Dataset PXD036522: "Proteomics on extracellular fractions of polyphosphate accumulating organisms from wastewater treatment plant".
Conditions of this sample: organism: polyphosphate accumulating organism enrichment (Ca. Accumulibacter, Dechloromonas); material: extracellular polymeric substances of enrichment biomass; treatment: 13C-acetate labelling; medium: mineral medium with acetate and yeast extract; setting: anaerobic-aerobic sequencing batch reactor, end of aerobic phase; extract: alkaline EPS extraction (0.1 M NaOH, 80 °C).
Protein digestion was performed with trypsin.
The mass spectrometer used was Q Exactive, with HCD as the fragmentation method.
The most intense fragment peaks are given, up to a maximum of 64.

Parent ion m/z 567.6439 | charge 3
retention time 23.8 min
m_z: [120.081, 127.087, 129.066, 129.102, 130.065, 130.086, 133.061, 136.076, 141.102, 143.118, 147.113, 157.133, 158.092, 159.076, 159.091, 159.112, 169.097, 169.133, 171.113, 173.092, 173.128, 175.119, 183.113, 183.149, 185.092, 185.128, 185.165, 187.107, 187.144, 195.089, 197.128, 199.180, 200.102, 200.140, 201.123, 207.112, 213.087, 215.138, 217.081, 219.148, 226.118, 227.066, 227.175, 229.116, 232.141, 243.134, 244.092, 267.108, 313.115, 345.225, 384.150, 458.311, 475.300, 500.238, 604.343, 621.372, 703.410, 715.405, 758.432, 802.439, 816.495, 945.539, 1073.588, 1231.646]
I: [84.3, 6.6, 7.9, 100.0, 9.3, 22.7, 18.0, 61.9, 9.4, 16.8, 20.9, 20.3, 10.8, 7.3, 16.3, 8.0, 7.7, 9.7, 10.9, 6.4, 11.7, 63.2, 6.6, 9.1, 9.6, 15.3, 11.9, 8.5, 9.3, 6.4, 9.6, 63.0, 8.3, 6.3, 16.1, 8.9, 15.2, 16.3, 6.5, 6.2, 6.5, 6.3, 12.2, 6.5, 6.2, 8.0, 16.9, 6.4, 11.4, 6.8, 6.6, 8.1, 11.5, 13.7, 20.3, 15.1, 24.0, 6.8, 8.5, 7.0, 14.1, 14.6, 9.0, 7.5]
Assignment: LIDQSAQEIVETAKR
How sure: 0.99
Theoretical neutral mass: 1699.9105 Da | Mass error: -0.3 ppm | Matched intensity: 24% | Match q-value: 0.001 | Measured neutral mass: 1699.910 Da | Stretches of unproven order: D3-A6, T12-K14
Identified fragments: 175.119 is y1 | 475.300 is y4 | 604.343 is y5 | 703.410 is y6 | 816.495 is y7 | 945.539 is y8 | 1073.588 is y9 | 227.175 is b2 | 158.092 is y1-NH3 | 199.180 is a2